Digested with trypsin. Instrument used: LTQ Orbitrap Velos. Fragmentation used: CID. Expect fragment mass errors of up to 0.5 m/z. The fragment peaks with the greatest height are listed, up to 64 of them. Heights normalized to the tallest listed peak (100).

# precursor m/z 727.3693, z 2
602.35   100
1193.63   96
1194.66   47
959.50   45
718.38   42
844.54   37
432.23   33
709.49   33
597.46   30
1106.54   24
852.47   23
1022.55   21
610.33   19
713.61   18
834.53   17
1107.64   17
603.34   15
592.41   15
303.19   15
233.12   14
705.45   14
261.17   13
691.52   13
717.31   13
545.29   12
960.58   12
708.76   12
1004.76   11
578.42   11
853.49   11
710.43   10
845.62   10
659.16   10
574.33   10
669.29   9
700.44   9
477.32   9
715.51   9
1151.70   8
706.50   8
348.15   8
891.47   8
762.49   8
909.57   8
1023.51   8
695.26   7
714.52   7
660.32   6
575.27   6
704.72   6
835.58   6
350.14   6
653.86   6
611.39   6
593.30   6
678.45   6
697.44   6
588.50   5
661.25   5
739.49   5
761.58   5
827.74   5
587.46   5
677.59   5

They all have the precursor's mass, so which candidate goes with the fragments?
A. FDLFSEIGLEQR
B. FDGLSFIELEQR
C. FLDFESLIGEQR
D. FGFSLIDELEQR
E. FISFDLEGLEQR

Answer: E
The number of matched b and y ions is 13 for A, 7 for B, 12 for C, 7 for D and 17 for E.

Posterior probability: 99%
Identified fragments: 602.35 [y5], 1193.63 [y10], 1194.66 [y10 iso1], 959.50 [y8], 718.38 [prec-H2O^2], 844.54 [y7], 432.23 [y3], 597.46 [y10^2], 1106.54 [y9], 852.47 [b7], 1022.55 [b9], 610.33 [b5], 1107.64 [y9 iso1], 603.34 [y5 iso1], 592.41 [b5-H2O], 303.19 [y2], 233.12 [a2], 705.45 [b6-H2O], 261.17 [b2], 545.29 [y4], 960.58 [y8 iso1], 853.49 [b7 iso1], 845.62 [y7 iso1], 477.32 [b4-H2O], 1151.70 [b10], 706.50 [b6-H2O iso1], 348.15 [b3], 891.47 [b8-H2O], 909.57 [b8], 1023.51 [b9 iso1], 653.86 [y11^2], 611.39 [b5 iso1], 588.50 [y10-H2O^2]